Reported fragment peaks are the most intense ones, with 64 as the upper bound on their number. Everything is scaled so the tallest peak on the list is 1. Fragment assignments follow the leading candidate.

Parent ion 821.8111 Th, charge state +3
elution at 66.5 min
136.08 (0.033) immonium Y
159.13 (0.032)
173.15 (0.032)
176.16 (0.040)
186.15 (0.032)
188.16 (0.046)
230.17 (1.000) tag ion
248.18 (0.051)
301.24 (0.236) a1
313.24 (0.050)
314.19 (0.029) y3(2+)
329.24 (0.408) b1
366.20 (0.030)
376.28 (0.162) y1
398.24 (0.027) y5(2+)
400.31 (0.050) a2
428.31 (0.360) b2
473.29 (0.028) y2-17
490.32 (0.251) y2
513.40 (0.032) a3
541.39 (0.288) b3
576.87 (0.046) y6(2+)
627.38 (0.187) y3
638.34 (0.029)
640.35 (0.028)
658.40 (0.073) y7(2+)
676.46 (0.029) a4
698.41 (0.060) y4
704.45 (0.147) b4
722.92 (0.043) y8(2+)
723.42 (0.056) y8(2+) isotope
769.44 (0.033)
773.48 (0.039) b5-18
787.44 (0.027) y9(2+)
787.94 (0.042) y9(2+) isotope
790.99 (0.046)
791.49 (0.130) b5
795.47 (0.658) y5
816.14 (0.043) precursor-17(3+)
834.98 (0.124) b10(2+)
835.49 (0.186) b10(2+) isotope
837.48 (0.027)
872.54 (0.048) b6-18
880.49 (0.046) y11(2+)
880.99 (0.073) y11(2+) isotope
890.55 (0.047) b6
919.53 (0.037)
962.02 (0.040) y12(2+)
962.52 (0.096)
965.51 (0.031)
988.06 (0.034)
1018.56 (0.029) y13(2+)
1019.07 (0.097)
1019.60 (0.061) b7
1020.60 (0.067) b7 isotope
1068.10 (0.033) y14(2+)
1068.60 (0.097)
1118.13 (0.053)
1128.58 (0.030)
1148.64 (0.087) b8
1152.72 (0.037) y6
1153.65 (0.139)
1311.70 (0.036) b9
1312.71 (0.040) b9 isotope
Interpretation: (tmt)-VVLYSVEEYK(tmt)PAHNK(tmt)
Confidence: 99%
Other candidates: n/a
Monoisotopic mass: 2462.4142 Da
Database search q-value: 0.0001
Measured neutral mass: 2462.411 Da

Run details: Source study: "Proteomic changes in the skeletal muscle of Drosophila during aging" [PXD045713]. Organism: Drosophila melanogaster. Sample details: run type: fraction series; strain: w1118; material: thorax (skeletal muscle), male; mixed conditions: age 1 week and 8 weeks; fraction: 6. Digestion enzyme: trypsin. Data were collected with HCD fragmentation on Orbitrap Fusion.